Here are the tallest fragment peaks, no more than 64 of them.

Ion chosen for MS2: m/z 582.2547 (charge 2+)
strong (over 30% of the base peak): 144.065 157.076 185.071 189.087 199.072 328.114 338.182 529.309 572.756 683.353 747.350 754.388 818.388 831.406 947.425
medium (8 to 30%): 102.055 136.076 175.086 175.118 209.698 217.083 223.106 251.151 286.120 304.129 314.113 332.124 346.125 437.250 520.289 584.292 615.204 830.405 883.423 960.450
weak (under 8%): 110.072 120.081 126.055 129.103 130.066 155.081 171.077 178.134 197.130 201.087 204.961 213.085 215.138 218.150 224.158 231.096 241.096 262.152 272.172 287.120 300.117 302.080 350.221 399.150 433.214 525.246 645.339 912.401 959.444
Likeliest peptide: DTEAYM[Oxidation]VYR
Match confidence: confident, 99%
Modified residues: oxidation on M6 | Mass error: -1.4 ppm | Matched intensity: 48% | Backbone bonds with an ion: 7 of 8 | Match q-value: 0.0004 | Precursor neutral mass: 1162.495 Da | Residues the ladder does not order: D1-T2
What each peak is: {"y6": 818.39, "y5": 747.35, "b2-H2O": 199.07, "b3-H2O": 328.11, "y2": 338.18, "y6-CH4SO": 754.39, "a2": 189.09, "y5-CH4SO": 683.35, "y7": 947.43, "b2": 217.08, "y4": 584.29, "imm. E": 102.06, "y1": 175.12, "imm. Y": 136.08, "y3": 437.25, "b3": 346.13, "y4-CH4SO": 520.29, "b4-H2O": 399.15}

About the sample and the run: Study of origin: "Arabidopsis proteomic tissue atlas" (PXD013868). Sampled organism(s): Arabidopsis thaliana. Sample details: strain: Columbia-0; genotype: wild type. Digestion of the proteins employed trypsin. Fragment spectra were generated by HCD and measured on Q Exactive HF.